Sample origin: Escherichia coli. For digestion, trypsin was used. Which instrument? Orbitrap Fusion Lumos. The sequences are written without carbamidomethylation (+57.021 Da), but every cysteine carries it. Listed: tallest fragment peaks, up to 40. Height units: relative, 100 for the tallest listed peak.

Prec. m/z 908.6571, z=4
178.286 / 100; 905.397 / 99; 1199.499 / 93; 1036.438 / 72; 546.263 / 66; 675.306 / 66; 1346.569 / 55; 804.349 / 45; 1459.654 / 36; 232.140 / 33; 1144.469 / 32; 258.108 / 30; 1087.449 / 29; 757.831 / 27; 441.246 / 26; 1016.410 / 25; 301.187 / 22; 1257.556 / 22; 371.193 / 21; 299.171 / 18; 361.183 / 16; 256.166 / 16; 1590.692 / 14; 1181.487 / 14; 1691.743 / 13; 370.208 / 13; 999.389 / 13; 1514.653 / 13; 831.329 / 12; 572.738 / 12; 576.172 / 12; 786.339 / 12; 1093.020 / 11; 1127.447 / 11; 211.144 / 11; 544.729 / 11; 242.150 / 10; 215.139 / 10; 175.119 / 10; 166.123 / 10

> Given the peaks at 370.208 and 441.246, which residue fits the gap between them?
The two peaks differ by 71.038; this matches alanine (A), residue mass 71.037.

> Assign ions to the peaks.
y1: 175.12
y2: 232.14
internal-LQ: 242.15
b3: 256.17
internal-QE: 258.11
internal-ALN: 299.17
y3: 361.18
b4: 370.21
internal-LQE: 371.19
b5: 441.25
y5: 546.26
y6: 675.31
y7-H2O: 786.34
y7: 804.35
b8: 831.33
y8: 905.40
b10-NH3: 999.39
b10: 1016.41
y9: 1036.44
b11: 1087.45
b12-NH3: 1127.45
b12: 1144.47
y10-H2O: 1181.49
y10: 1199.50
b13: 1257.56
y11: 1346.57
y12: 1459.65
b15: 1514.65
y13: 1590.69
y14: 1691.74

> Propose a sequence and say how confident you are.
* AALNADCDGQAGLQELAGNATMLFYMTEEGQEGR 0.99